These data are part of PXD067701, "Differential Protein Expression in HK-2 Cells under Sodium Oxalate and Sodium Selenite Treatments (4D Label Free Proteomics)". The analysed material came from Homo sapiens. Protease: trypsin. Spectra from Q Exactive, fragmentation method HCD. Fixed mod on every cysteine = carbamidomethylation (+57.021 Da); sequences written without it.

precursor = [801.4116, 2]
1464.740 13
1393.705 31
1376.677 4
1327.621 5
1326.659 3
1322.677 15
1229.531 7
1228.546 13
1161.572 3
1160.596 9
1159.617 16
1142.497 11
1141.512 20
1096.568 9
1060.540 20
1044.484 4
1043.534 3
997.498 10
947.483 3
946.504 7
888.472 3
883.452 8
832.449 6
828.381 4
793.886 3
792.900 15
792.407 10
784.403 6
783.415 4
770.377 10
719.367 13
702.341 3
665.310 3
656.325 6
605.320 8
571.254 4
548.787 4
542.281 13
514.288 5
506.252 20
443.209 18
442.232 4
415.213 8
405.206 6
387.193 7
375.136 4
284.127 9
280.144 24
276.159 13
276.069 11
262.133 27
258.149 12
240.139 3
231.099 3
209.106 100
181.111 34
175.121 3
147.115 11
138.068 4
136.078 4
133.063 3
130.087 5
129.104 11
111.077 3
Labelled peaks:
147.115: y(1)
276.159: y(2)
405.206: y(3)
506.252: y(4)
605.320: y(5)
719.367: y(6)
832.449: y(7)
946.504: y(8)
1060.540: y(9)
1159.617: y(10)
1322.677: y(11)
1393.705: y(12)
1464.740: y(13)
209.106: b(2)
280.144: b(3)
443.209: b(4)
542.281: b(5)
656.325: b(6)
883.452: b(8)
442.232: b(8)++
997.498: b(9)
1096.568: b(10)
548.787: b(10)++
1326.659: b(12)
129.104: y(1)-H2O
130.087: y(1)-NH3
258.149: y(2)-H2O
387.193: y(3)-H2O
702.341: y(6)-NH3
1376.677: y(12)-NH3
262.133: b(3)-H2O
181.111: a(2)
415.213: a(4)
514.288: a(5)
792.407: precursor-H2O++
792.900: precursor-NH3++
231.099: int TE
136.078: imm Y
Ranked matches:
- HAAYVNNLNVTEEK (high, 99%)
PTMs: none
Formula: C69H108N20O24
Mass error: +15.0 ppm
Explained intensity: 77%
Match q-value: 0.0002
Protein's organism: Homo sapiens
Cleavage: one end was not made by the enzyme
Residues whose order the peaks leave open: none